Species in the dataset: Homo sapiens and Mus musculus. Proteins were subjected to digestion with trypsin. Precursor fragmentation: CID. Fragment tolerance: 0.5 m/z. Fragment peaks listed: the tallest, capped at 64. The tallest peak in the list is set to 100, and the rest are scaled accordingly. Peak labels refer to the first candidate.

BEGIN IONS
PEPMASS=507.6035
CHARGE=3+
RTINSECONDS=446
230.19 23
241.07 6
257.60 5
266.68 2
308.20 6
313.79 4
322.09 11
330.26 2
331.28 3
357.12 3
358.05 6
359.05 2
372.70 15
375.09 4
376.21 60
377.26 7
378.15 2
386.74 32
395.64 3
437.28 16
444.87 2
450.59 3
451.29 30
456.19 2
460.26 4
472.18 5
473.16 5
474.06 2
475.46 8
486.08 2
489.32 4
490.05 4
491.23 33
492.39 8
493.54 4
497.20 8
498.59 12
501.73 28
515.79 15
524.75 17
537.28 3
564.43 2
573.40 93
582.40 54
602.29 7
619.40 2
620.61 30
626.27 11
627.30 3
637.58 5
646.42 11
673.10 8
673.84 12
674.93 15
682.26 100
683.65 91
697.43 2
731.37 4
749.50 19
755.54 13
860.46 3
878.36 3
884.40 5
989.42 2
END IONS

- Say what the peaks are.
  376.21 (y1) | 491.23 (y2) | 749.50 (y4) | 878.36 (y5) | 582.40 (y7^2+) | 322.09 (b3^2+) | 386.74 (b4^2+) | 451.29 (b5^2+) | 515.79 (b6^2+) | 573.40 (b7^2+) | 626.27 (b3-NH3) | 330.26 (a1) | 501.73 (precursor-H2O^3+) | 377.26 (y1 M+1) | 492.39 (y2 M+1) | 627.30 (b3-NH3 M+1)

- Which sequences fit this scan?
  (tmt)-QREEEEDK(tmt) (0.99)

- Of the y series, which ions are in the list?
  y1, y2, y4, y5 and y7.

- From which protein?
  MICAL-like protein 1 (MICALL1, Q8N3F8, Homo sapiens), residues 807 to 814; the same sequence is also encoded elsewhere (other genes: 1).

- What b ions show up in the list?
  b3, b4, b5, b6 and b7.